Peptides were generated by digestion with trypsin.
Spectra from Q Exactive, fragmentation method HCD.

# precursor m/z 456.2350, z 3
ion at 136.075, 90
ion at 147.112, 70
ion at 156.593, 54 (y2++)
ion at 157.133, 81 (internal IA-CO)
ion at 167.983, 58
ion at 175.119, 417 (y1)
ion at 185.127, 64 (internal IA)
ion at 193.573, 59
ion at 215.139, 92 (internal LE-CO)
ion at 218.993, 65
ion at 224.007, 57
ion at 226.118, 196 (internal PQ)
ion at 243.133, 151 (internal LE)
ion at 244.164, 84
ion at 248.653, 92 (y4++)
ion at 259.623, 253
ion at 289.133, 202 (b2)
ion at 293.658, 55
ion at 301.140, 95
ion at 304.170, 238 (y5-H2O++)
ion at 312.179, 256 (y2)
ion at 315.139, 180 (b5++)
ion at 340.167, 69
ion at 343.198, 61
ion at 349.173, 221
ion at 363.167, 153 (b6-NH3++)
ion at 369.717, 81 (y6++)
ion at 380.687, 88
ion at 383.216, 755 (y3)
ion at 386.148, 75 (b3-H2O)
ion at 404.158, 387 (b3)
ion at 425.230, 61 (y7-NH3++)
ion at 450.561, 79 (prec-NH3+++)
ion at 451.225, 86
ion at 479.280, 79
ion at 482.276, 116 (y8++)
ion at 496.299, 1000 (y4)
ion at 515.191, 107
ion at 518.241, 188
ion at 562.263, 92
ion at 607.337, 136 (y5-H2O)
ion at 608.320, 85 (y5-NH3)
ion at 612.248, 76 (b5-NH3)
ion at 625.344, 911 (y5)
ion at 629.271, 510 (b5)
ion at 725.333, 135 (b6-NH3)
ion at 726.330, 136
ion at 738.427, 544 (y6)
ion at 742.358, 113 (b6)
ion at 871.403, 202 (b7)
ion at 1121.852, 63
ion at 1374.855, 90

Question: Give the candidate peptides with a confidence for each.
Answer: C(cam)KDPQLEIAHR
Confidence: 99%

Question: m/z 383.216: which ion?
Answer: The ion y3 gives the peak at m/z 383.216; it corresponds to the last 3 residues (AHR), charge 1+.

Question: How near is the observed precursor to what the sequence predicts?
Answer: The m/z should be 456.2347 in theory, so the error is +0.6 ppm.

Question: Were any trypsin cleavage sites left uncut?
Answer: The enzyme failed to cut after K2, giving a count of 1.

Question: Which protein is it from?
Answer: SPARC-related modular calcium-binding protein 2 (Smoc2, Q8CD91), residues 71 to 81.